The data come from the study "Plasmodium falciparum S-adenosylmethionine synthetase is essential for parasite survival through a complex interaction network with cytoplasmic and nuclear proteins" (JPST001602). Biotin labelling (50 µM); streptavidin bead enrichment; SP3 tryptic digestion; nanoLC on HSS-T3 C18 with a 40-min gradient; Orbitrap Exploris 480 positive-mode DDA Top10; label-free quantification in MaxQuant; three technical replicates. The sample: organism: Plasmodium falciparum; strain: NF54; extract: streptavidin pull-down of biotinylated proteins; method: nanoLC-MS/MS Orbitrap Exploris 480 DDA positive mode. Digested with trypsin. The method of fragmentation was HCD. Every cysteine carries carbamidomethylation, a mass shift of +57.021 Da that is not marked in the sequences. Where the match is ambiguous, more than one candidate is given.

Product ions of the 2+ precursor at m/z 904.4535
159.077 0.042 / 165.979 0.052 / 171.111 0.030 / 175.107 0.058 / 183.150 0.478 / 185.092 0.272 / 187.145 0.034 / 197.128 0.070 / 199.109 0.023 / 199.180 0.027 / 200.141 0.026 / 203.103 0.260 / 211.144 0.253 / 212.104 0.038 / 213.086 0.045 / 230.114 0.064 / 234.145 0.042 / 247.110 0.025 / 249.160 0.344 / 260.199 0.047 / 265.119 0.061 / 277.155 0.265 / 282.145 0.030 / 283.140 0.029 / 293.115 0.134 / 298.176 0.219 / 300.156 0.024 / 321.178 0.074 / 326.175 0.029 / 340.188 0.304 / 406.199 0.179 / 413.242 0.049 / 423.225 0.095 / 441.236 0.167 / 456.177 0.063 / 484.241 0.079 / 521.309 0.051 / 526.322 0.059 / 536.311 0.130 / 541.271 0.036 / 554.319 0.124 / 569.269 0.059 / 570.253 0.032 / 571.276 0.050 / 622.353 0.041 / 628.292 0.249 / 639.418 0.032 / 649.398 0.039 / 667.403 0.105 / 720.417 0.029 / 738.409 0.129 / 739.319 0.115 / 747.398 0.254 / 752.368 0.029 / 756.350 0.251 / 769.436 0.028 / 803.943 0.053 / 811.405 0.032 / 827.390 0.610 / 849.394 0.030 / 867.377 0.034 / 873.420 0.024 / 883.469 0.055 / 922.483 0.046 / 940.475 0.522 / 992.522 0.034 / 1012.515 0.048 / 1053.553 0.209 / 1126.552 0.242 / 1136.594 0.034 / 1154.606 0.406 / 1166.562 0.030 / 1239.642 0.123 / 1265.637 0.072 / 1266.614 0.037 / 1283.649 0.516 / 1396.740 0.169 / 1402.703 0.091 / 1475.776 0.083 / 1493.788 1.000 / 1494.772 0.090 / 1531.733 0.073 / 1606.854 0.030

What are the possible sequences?
IYEYINENFTNFIK
Confidence: 99%

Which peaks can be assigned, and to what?
249.160 is a2, 260.199 is y2, 277.155 is b2, 406.199 is b3, 521.309 is y4, 541.271 is a4, 569.269 is b4, 622.353 is y5, 769.436 is y6, 883.469 is y7, 1012.515 is y8, 1126.552 is y9, 1239.642 is y10, 1402.703 is y11, 1531.733 is y12